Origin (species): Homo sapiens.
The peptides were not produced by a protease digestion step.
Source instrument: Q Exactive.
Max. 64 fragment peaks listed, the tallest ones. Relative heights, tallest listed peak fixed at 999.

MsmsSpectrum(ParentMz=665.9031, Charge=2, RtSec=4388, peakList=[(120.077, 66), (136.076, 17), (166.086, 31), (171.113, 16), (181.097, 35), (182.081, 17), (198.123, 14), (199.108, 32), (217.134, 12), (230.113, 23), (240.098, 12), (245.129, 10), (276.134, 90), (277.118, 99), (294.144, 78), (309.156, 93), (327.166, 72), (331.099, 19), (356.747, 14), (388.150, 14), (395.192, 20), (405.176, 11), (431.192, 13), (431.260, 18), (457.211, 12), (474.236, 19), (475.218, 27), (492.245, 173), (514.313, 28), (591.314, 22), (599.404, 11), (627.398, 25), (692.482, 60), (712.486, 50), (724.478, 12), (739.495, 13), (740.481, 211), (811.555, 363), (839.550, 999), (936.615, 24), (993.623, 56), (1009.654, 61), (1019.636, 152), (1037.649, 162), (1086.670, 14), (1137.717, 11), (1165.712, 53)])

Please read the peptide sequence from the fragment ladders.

The precursor at m/z 665.9031 with charge 2+ has a neutral mass of 1329.792 Da.

Take water plus a proton (19.018) as the start and read the y series from the C-terminus:
y1 166.086: +147.068 = F
y2 294.144: +128.058 = Q
y3 395.192: +101.048 = T
y4 492.245: +97.053 = P
y5 591.314: +99.069 = V
y? 1086.670: +495.356 = a stretch that the mass alone does not identify
MH+ - last y ion: 244.13 = possibly F + P, or L/I + M

b series, N-terminal end first, starting from the mass of a proton (1.007):
b2 245.129: +244.122 = possibly F + P, or L/I + M
b4 514.313: +269.184 = possibly L/I + R
b5 627.398: +113.085 = L/I
b6 740.481: +113.083 = L/I
b7 839.550: +99.069 = V
b9 1037.649: +198.099 = possibly P + T
b10 1165.712: +128.063 = Q
Subtracting water and the last b ion from MH+: 147.08 = F

From these steps alone: <244.122><269.184>LLVPTQF. Any L could be I.

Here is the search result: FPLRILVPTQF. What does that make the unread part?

FP weighs 244.121, for the gap of 244.122.
LR weighs 269.185, for the gap of 269.184.
Whole peptide: calculated 1329.781 Da, measured 1329.792.

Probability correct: 99%
Explained peaks: y1 (166.09) | int PT-28 (171.11) | int PT-18 (181.10) | int PT (199.11) | a2 (217.13) | int TQ (230.11) | b2 (245.13) | y2-18 (276.13) | y2-17 (277.12) | y2 (294.14) | int PTQ-18 (309.16) | int PTQ (327.17) | y3 (395.19) | y4-18 (474.24) | y4-17 (475.22) | y4 (492.25) | b4 (514.31) | y5 (591.31) | a5 (599.40) | b5 (627.40) | int PLRILV (692.48) | a6 (712.49) | b6 (740.48) | a7 (811.56) | b7 (839.55) | a9 (1009.65) | b9-18 (1019.64) | b9 (1037.65) | y9 (1086.67) | a10 (1137.72) | b10 (1165.71)